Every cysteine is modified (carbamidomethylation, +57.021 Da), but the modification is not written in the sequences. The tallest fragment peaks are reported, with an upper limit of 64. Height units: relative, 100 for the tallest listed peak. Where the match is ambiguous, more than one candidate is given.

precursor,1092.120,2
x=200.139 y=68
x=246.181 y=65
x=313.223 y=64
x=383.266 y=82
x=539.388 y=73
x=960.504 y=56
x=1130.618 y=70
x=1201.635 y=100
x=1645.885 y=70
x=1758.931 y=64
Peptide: AKLILTNEVAGLGSAGDVVEVK
Probability correct: 0.90
Lower-ranked matches: none
Molecular formula: C96H167N25O32 | Theoretical neutral mass: 2182.2209 Da | Explained intensity: 70% | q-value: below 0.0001 | From protein: 50S ribosomal protein L9 (rplI, A0ACD4B6M7) | Residues: 2-23 | Precursor neutral mass: 2182.225 Da
Fragment assignments:
200.139: b2
246.181: y2
313.223: b3
539.388: b5
960.504: y10
1130.618: y12
1201.635: y13

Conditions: The sample material stems from Microbacterium sp. Conditions of this sample: strain: Viu2A. Protease: trypsin. MS instrument: Q Exactive HF.